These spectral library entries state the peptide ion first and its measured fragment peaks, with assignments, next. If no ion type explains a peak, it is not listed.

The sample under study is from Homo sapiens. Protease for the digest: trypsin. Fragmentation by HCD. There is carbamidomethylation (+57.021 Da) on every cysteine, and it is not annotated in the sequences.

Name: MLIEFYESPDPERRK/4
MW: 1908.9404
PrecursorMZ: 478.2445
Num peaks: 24
102.056 16 imm(E)
104.053 4 imm(M)
120.081 14 imm(F)
129.103 7 y1-H2O
130.087 5 y1-NH3
136.076 100 imm(Y)
147.113 11 y1
215.139 3 internal IE-CO
217.137 8 a2
227.103 3 internal PE
243.134 4 internal IE
245.132 8 b2
249.124 3 internal EF-CO
265.118 3 internal YE-CO
277.119 8 internal EF
293.112 4 internal YE
299.835 4 y7+++
334.696 4 y5-NH3++
343.209 39 y5++
449.250 11 y7++
492.766 18 y8++
548.282 7 y9-H2O++
557.287 16 y9++
638.818 3 y10++
Assignment confidence: confident